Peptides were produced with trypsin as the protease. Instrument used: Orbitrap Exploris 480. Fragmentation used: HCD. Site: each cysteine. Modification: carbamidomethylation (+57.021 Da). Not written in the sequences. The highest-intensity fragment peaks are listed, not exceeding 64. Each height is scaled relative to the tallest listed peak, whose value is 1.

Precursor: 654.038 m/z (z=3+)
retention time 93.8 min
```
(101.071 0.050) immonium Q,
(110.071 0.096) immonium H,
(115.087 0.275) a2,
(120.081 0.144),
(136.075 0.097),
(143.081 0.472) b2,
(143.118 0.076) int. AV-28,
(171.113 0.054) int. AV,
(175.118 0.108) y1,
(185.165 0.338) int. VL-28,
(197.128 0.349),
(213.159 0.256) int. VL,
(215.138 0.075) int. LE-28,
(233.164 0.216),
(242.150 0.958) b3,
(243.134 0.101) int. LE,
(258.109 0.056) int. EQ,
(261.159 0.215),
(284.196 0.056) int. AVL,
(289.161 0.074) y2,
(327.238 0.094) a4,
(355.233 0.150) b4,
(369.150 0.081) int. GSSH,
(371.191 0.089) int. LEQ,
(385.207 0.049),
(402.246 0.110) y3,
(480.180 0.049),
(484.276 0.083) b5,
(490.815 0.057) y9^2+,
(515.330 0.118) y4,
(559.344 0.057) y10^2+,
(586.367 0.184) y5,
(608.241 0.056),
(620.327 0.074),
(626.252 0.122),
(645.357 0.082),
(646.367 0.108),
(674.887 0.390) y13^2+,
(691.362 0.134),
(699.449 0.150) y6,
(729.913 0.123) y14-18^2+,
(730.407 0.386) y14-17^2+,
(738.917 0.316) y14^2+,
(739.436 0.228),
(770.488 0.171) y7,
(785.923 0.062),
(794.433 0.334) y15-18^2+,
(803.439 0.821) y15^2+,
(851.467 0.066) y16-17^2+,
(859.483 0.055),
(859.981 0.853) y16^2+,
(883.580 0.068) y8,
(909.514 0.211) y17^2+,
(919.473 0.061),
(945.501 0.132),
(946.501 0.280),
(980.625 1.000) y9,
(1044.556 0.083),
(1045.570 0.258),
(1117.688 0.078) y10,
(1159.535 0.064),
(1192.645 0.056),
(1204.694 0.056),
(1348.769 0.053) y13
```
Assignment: AAVLEQGSSHPLALAILNR (99%)
Mods: none | Elemental formula: C86H146N26O26 | Intensity explained: 75% | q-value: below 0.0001 | Measured neutral mass: 1959.092 Da | Order not shown by the fragments: G7-S9
Likely interfering peptide: ASTLHSFASAADLASSLADK (3+), giving y6 = 620.327 | y7 = 691.362 | y9 = 919.473 | b12 = 1159.535